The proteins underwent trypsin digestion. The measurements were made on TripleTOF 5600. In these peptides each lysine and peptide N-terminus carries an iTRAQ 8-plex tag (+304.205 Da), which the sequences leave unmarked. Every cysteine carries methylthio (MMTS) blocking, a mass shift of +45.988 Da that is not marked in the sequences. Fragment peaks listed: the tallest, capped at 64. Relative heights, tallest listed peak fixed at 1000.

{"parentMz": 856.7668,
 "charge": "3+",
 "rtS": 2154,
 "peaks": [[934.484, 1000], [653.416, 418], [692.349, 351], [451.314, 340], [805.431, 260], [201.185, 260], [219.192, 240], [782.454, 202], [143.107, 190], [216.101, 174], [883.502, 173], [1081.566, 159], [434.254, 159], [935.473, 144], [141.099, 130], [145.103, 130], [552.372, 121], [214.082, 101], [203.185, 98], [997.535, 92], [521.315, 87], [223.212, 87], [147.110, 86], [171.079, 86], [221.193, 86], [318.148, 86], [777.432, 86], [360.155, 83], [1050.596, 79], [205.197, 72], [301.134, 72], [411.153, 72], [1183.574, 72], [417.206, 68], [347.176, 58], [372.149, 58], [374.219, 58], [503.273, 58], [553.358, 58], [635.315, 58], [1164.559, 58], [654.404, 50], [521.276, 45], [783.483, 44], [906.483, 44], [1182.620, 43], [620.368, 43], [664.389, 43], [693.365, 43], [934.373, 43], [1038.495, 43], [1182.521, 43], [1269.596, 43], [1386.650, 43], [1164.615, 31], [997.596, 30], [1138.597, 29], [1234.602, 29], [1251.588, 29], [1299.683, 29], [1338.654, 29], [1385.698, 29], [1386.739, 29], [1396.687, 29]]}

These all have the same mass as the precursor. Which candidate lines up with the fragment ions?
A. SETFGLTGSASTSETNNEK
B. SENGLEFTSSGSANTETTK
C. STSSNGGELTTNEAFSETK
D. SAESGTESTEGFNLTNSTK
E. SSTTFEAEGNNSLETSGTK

B
Matched b and y ion counts: 1 for A, 11 for B, 3 for C, 2 for D and 2 for E.

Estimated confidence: near certain, 98%
Fragment ions:
y(1)	451.314
b(2)-H2O	503.273
y(2)	552.372
y(3)	653.416
b(4)	692.349
y(4)	782.454
b(5)	805.431
y(5)	883.502
a(6)	906.483
b(6)	934.484
y(6)	997.535
b(7)	1081.566
y(8)-NH3	1138.597
y(10)	1299.683
b(10)-H2O	1338.654